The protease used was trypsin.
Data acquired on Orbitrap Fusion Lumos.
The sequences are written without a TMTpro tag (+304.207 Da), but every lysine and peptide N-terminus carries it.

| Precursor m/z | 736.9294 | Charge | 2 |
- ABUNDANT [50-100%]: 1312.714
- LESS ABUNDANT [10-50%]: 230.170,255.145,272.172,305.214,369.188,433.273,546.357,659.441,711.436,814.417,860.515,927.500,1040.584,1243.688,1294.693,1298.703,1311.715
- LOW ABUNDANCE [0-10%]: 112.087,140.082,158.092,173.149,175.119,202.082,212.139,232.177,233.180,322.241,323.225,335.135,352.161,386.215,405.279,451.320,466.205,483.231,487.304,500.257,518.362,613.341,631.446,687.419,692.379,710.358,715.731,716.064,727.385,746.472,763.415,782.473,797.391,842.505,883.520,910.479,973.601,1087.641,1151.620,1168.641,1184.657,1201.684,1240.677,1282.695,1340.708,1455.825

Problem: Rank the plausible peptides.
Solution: QIISNLNNPR (99%)

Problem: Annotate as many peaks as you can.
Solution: 175.119 (y1); 272.172 (y2); 386.215 (y3); 500.257 (y4); 613.341 (y5); 727.385 (y6); 814.417 (y7); 927.500 (y8); 1040.584 (y9); 433.273 (b1); 546.357 (b2); 659.441 (b3); 746.472 (b4); 860.515 (b5); 973.601 (b6); 1087.641 (b7); 1201.684 (b8); 158.092 (y1-NH3); 255.145 (y2-NH3); 369.188 (y3-NH3); 483.231 (y4-NH3); 710.358 (y6-NH3); 797.391 (y7-NH3); 910.479 (y8-NH3); 842.505 (b5-H2O); 1184.657 (b8-NH3); 405.279 (a1); 518.362 (a2); 631.446 (a3); 202.082 (SN internal); 112.087 (Imm-R-NH3); 305.214 (cleaved tag)

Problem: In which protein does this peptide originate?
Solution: Low-density lipoprotein receptor-related protein 2 (Lrp2, A2ARV4), residues 819 to 828.

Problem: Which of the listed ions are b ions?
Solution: b1, b2, b3, b4, b5, b6, b7 and b8.

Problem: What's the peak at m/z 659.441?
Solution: m/z 659.441 represents b3, namely the first 3 residues (QII), charge 1+.

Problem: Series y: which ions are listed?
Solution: y1, y2, y3, y4, y5, y6, y7, y8 and y9.